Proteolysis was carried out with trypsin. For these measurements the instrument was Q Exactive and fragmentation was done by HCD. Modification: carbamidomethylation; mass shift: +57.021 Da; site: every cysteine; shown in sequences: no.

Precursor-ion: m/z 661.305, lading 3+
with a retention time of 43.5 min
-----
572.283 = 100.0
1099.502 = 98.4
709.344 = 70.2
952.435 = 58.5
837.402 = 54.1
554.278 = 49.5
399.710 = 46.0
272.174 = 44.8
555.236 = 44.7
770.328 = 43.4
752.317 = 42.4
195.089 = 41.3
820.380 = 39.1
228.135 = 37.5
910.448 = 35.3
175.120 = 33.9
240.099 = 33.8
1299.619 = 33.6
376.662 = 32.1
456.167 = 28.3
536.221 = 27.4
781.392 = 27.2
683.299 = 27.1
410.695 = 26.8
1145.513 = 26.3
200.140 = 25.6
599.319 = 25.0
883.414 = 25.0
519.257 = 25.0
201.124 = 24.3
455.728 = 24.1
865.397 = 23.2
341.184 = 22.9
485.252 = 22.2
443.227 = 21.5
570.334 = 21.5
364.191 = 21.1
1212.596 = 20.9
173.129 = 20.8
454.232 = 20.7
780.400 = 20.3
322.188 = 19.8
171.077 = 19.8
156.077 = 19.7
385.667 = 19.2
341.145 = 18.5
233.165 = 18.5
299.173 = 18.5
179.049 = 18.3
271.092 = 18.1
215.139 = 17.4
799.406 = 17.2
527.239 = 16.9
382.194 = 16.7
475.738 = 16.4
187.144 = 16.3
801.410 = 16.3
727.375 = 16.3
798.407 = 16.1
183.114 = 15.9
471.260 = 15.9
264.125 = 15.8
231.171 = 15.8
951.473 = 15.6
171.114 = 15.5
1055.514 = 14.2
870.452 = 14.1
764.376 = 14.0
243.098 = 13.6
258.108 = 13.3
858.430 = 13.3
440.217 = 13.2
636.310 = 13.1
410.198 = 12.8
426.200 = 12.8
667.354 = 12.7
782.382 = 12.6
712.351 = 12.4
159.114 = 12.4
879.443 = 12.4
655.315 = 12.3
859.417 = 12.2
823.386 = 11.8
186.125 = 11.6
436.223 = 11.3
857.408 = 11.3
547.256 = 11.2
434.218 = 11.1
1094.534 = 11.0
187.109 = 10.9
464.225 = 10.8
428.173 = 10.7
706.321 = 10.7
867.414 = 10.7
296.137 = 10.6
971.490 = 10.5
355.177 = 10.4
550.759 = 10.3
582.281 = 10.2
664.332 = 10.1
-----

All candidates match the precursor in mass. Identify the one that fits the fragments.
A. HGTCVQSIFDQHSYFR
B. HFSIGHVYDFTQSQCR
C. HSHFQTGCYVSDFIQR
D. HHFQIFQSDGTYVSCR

HGTCVQSIFDQHSYFR, listed as A. b and y ions matched: 20 for A, 2 for B, 1 for C and 1 for D.

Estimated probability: 99%
Peak labels: int(SI-CO) 173.129; y1 175.120; int(SI-H2O) 183.114; b2 195.089; int(VQ-CO) 200.140; int(SI) 201.124; int(VQ) 228.135; b3 296.137; y2 322.188; y5^2+ 355.177; b7-H2O^2+ 376.662; b7^2+ 385.667; y6-H2O^2+ 410.198; y6-NH3^2+ 410.695; a4 428.173; b4 456.167; y3 485.252; a5 527.239; y4-H2O 554.278; b5 555.236; y4 572.283; b6 683.299; y5 709.344; b7-H2O 752.317; b7 770.328; y6-NH3 820.380; y6 837.402; b8-H2O 865.397; b8 883.414; y7 952.435; y8 1099.502; b10 1145.513; y9 1212.596; y10 1299.619